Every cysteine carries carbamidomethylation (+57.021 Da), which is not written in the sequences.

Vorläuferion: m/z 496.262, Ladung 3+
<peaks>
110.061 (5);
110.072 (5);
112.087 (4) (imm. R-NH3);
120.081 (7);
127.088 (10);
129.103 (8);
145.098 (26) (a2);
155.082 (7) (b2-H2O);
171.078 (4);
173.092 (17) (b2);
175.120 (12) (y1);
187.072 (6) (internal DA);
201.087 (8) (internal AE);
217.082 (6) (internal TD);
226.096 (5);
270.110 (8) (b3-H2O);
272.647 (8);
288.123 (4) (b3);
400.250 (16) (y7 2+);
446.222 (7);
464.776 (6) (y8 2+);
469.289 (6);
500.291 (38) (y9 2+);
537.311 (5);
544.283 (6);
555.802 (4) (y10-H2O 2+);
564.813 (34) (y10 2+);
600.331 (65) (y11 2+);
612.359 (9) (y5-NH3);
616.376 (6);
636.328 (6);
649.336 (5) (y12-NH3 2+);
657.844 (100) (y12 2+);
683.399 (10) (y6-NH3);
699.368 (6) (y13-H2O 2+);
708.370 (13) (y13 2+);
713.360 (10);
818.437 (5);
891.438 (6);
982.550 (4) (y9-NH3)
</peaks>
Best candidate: ATDAEAEVAALNRR
ID confidence: very strong
PTMs: none; Molecular formula: C60H103N21O23; Calculated mass: 1485.7536 Da; Bonds covered: 8 of 13; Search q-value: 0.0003; Observed mass: 1485.764 Da; Stretches of unproven order: V8-R13

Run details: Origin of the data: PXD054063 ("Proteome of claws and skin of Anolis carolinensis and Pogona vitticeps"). Organisms in this study: Anolis carolinensis and Pogona vitticeps. The digestion used trypsin. Run on Orbitrap Exploris 480, fragmented with HCD.